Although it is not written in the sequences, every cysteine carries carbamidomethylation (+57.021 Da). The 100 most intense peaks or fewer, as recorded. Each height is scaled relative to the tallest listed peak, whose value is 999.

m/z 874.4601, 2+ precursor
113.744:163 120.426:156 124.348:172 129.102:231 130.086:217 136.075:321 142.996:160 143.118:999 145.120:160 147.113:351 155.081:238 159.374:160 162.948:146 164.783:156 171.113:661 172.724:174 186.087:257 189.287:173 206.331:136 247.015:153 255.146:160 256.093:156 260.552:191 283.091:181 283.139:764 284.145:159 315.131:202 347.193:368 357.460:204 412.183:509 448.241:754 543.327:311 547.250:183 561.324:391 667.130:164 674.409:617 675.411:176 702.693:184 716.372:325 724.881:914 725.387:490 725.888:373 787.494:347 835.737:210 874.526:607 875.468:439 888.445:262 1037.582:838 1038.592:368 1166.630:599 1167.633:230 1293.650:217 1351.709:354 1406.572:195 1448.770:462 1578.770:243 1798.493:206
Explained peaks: y1 +K = 147.113, y3 +AE = 347.193, y4 +T = 448.241, y5 +L = 561.324, y6 +L = 674.409, y7 +I = 787.494, y9 +YS = 1037.582, y10 +E = 1166.630, y12 +GQ = 1351.709, y13 +P = 1448.770, y13++ = 724.881, b2 +GL = 171.113, y1-H2O = 129.102, y1-NH3 = 130.086, y13-NH3++ = 716.372, a2 = 143.118, int PG = 155.081, int GQ = 186.087, int PGQ = 283.139, int GQE = 315.131, int EPGQ = 412.183, imm Y = 136.075, int PGQ isotope = 284.145, y6 isotope = 675.411, y13++ isotope = 725.387, y13++ 2nd isotope = 725.888, y9 isotope = 1038.592, y10 isotope = 1167.633
Leading candidate: GLEPGQEYSILLTAEK, probability 99%
Modified residues: none
Calculated mass: 1746.9040 Da
Bonds covered: 11 of 15
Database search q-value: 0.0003
Measured neutral mass: 1746.906 Da
Order taken from the database: G1-L2, G5-Q6, Y8-S9, A14-E15

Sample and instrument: Proteins were subjected to digestion with trypsin. The mass spectrometer used for acquisition was Q Exactive.